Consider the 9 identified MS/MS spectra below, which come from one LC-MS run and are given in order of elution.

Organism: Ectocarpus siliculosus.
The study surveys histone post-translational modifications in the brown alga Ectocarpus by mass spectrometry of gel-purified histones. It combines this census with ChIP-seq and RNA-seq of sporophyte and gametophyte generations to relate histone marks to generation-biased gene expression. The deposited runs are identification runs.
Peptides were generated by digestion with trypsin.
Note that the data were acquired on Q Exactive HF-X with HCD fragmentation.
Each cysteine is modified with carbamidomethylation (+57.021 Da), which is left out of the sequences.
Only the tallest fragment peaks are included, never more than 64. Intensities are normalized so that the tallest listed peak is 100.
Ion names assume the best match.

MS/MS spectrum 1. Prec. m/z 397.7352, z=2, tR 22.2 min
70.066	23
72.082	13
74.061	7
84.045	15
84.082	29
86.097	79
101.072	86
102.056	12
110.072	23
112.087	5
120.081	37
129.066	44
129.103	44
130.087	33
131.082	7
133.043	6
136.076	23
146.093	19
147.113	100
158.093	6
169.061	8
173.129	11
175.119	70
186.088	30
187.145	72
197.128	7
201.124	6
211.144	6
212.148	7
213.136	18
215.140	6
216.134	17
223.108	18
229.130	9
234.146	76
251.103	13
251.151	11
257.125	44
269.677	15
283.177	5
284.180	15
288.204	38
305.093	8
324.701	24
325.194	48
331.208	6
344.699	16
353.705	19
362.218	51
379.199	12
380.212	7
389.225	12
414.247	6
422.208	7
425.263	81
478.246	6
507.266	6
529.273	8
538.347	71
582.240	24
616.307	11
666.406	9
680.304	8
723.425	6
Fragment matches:
y1	175.119
y2	288.204
y3	425.263
y4	538.347
y4^2	269.677
y5	666.406
y6	723.425
y6^2	362.218
b2	129.066
b3	257.125
b5	507.266
y1-NH3	158.093
y5-NH3^2	325.194
y6-NH3^2	353.705
a2	101.072
a3	229.130
parent-NH3^2	389.225
int GQ	186.088
int LH	251.151
imm Q-NH3	84.045
imm L/I	86.097
imm H	110.072
imm R-NH3	112.087
Rank 1: AGQLHIR
Confidence in the match: high

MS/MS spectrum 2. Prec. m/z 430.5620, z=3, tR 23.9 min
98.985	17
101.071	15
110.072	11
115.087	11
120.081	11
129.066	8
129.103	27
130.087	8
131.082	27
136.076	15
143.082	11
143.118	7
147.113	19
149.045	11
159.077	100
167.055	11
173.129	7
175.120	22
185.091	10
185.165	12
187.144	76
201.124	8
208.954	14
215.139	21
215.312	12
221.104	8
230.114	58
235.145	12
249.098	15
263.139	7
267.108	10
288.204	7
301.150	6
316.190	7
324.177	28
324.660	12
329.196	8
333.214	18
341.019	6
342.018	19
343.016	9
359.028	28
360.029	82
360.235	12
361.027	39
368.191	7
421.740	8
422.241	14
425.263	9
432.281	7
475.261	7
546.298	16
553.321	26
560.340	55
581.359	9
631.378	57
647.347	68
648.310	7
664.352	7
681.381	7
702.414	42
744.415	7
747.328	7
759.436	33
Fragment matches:
y1	175.120
y2	288.204
y3	425.263
y5	553.321
y6	681.381
b2	267.108
y6-NH3	664.352
b2-H2O	249.098
imm Q	101.071
imm H	110.072
Rank 1: EHAASLQGAHLR
Confidence in the match: fairly high
Likely interfering peptide: TGAAGAVSVK (2+), giving y1 147.113, b2 159.077, b3 230.114, b4 301.150, y3 333.214, y4 432.281, y6 560.340, y7 631.378, y8 702.414, y9 759.436

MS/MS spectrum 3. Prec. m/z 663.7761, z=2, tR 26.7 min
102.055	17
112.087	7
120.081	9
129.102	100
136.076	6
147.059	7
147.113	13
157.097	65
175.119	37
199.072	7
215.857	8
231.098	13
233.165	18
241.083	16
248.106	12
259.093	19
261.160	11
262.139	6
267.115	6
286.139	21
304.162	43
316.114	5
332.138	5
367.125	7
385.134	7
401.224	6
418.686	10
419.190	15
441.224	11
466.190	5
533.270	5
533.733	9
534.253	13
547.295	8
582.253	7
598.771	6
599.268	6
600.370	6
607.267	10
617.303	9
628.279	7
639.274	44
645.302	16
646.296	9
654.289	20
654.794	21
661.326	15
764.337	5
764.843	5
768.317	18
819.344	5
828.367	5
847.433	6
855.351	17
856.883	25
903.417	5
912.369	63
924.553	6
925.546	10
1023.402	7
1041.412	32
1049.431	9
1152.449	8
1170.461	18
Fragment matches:
y1	175.119
y2	304.162
y3	419.190
y4	582.253
y5	639.274
y6	768.317
y7	855.351
y8	912.369
y9	1041.412
y10	1170.461
b2	157.097
b3	286.139
a2	129.102
int EE-CO	231.098
int EE-H2O	241.083
int EE	259.093
int EEG	316.114
imm E	102.055
imm R-NH3	112.087
imm Y	136.076
Rank 1: GVEEGSEGYDER
Confidence in the match: high

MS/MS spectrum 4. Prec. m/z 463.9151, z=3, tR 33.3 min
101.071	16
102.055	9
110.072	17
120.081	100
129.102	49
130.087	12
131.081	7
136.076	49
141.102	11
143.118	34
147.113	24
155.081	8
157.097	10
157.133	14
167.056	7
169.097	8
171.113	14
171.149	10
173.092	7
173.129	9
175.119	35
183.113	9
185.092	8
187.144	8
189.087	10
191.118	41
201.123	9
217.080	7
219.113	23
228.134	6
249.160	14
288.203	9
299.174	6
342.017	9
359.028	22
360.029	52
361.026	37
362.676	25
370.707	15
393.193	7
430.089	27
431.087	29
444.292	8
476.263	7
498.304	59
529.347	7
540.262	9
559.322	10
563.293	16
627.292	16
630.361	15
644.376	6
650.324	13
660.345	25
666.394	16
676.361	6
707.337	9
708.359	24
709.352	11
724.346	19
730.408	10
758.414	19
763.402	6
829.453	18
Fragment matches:
y1	175.119
y3	393.193
y4	540.262
y5	627.292
y6	724.346
y6^2	362.676
b6	498.304
b8	666.394
y4-CH4SO	476.263
y5-CH4SO	563.293
y6-CH4SO	660.345
b2-NH3	183.113
b3-H2O^2	141.102
int VAG	228.134
imm F	120.081
Rank 1: KAVAGAPAPSFAM[Oxidation]R
Confidence in the match: fairly high
Likely interfering peptide: AVQADGVLR (2+), giving b2 171.113, y2 288.203, b3 299.174, y4 444.292, y5 559.322, y6 630.361, y7 758.414

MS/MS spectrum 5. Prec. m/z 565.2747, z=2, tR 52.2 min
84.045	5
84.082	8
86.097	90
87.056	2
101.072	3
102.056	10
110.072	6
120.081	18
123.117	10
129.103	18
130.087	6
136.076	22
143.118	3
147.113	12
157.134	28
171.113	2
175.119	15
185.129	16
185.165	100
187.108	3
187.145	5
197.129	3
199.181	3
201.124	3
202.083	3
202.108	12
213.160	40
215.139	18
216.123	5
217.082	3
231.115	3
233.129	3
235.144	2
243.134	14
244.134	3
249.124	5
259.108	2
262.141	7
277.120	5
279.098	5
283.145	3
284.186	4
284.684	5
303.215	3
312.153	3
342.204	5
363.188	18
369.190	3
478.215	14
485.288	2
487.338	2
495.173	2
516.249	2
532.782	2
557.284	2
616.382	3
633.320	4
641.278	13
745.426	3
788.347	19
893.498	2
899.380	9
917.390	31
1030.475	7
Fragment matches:
y1	147.113
y2	262.141
y3	363.188
y4	478.215
y5	641.278
y6	788.347
y7	917.390
y8	1030.475
b2	213.160
b3	342.204
y1-H2O	129.103
y1-NH3	130.087
y7-H2O	899.380
a2	185.165
int LE-CO	215.139
int DT	217.082
int LE	243.134
int EF-CO	249.124
int EF-H2O	259.108
int EF	277.120
int YD	279.098
int YDTD	495.173
imm E-H2O	84.045
imm K-NH3	84.082
imm L/I	86.097
imm E	102.056
imm F	120.081
imm Y	136.076
Rank 1: VLEFYDTDK
Confidence in the match: high

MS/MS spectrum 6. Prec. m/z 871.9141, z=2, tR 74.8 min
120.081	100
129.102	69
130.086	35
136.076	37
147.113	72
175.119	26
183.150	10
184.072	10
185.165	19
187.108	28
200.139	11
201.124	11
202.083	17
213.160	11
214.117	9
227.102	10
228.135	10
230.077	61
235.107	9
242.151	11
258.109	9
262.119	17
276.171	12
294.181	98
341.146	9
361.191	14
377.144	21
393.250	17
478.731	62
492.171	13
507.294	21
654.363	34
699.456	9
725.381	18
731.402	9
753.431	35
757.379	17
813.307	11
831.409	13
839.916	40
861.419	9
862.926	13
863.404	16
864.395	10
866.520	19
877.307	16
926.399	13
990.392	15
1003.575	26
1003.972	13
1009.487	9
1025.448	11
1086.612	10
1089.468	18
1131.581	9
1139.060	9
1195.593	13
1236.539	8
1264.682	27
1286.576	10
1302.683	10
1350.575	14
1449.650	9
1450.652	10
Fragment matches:
y1	147.113
y2	294.181
y3	393.250
y4	507.294
y5	654.363
y6	753.431
y7	866.520
y8	1003.575
y12^2	757.379
b2	230.077
b3	377.144
b4	492.171
b7	877.307
b8	990.392
b9	1089.468
b10	1236.539
b11	1350.575
b12	1449.650
y1-H2O	129.102
y1-NH3	130.086
y2-H2O	276.171
y9-CH4SO	1086.612
y11-CH4SO	1302.683
y12-CH4SO^2	725.381
b8-CH4SO	926.399
b11-CH4SO	1286.576
a2	202.083
parent-CH4SO^2	839.916
parent-NH3^2	863.404
int IV-CO	185.165
int IV	213.160
int NV	214.117
int FN	262.119
imm F	120.081
b12 13C	1450.652
Rank 1: NDFDTM[Oxidation]HIVFNVFK
Confidence in the match: high

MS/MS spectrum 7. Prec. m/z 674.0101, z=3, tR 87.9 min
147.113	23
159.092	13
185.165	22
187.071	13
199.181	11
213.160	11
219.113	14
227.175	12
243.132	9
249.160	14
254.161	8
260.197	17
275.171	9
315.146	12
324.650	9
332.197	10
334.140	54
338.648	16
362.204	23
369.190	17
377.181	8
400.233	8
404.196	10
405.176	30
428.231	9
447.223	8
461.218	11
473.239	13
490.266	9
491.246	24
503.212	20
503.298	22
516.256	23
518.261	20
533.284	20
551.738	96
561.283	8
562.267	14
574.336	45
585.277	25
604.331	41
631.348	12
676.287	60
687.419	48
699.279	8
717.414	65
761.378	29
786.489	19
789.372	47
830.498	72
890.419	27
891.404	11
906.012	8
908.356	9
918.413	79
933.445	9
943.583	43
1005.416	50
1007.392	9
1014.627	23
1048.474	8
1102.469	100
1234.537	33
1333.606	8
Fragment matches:
y1	147.113
y2	260.197
y4	503.298
y5	574.336
y6	687.419
y7	786.489
b4	561.283
b8	933.445
b9	1048.474
b11	1234.537
b12	1333.606
a2	249.160
a4	533.284
imm W	159.092
Rank 1: YLFHLSGDDGEVLAGWLK
Confidence in the match: high
Likely interfering peptide: ADFALLLLESGAK (2+), giving b2 187.071, y3 275.171, b3 334.140, y4 362.204, b4 405.176, y5 491.246, b5 518.261, y6 604.331, b6 631.348, y7 717.414, y8 830.498, y9 943.583, y10 1014.627

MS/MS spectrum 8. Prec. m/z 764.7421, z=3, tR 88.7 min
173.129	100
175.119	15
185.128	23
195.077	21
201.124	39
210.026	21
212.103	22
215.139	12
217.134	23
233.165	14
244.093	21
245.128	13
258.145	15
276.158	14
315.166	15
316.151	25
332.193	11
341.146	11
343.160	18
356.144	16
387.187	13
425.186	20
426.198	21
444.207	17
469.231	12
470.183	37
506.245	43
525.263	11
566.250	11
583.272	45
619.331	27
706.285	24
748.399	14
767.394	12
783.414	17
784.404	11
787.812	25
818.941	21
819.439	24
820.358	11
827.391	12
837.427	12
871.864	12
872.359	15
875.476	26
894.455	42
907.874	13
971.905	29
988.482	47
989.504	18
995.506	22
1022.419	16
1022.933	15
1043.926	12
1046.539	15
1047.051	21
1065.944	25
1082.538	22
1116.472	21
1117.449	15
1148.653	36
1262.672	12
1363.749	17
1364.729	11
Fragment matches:
y3	332.193
y10	1148.653
y12	1363.749
y14^2	783.414
y15^2	818.941
y16^2	875.476
y20^2	1046.539
b2	201.124
b3	316.151
b4	387.187
b5	444.207
y3-NH3	315.166
b5-H2O	426.198
b6-H2O	525.263
a2	173.129
int DAG	244.093
int VDAG	343.160
y15^2 13C	819.439
Rank 1: TVDAGVLAAMTNPMLKAYLNAK
Confidence in the match: high

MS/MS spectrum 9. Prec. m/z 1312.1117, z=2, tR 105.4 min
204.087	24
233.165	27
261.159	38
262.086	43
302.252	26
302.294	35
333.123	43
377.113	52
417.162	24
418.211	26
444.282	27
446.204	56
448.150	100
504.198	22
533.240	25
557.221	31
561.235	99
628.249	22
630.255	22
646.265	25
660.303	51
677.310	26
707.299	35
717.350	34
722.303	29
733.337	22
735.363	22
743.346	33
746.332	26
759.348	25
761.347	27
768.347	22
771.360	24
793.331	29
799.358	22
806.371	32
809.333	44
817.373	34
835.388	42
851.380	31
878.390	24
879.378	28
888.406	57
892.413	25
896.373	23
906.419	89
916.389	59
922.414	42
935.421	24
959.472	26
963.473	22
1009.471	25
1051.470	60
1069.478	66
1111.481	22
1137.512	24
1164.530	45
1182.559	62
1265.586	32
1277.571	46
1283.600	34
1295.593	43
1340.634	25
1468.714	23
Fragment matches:
y8	707.299
y9	806.371
b2	261.159
b6	677.310
b8	835.388
b9	906.419
b10	1069.478
b11	1182.559
b12	1283.600
b13	1340.634
y12-H2O	1137.512
b7-H2O	746.332
b8-H2O	817.373
b9-H2O	888.406
b10-H2O	1051.470
b12-H2O	1265.586
a2	233.165
int GGM[Oxidation]	262.086
int GGM[Oxidation]A	333.123
int DGGM[Oxidation]	377.113
int ATED	417.162
Rank 1: FIATEDSAAYITGQTFTVDGGM[Oxidation]AIGA
Confidence in the match: fairly high